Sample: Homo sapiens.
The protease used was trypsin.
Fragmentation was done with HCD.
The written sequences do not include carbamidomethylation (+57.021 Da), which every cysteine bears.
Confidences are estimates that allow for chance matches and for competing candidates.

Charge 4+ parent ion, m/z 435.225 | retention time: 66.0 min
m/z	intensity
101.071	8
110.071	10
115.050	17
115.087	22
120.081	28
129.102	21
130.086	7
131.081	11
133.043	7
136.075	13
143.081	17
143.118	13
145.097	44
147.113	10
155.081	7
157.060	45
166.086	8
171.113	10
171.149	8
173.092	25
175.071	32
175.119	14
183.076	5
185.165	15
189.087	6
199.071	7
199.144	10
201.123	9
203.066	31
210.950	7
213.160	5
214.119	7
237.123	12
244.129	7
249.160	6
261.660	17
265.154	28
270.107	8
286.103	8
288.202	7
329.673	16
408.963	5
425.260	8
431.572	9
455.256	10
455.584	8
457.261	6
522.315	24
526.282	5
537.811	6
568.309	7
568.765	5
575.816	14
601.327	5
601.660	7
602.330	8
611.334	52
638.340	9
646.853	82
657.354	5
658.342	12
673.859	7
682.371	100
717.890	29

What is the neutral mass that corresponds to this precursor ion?
1736.871 Da, calculated as (m/z − 1.00728) × 4.

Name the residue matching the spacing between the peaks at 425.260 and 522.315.
A gap of 97.055 fits proline (P), residue mass 97.053.

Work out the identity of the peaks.
175.119 y1 +R
288.202 y2 +I
425.260 y3 +H
522.315 y4 +P
261.660 y4^2
526.282 y8^2
575.816 y9^2 +V
611.334 y10^2 +A
646.853 y11^2 +A
431.572 y11^3
682.371 y12^2 +A
717.890 y13^2 +A
203.066 b2 +SD
638.340 y11-NH3^2
673.859 y12-NH3^2
286.103 b3-H2O
175.071 a2
115.087 internal AA-CO
143.081 internal AA
143.118 internal AV-CO
145.097 internal TA-CO
155.081 internal TA-H2O
171.113 internal AV
173.092 internal TA
214.119 internal AAA
244.129 internal TAA
101.071 immonium Q
110.071 immonium H

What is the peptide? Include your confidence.
SDTAAAAVRQMNPHIR (very high, 99%)

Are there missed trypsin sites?
missed=1; after R9.

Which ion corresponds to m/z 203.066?
The peak at m/z 203.066 comes from b2, that is, the first 2 residues (SD), charge 1+.

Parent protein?
Ubiquitin-like modifier-activating enzyme 1 (UBA1, P22314), residues 529 to 544.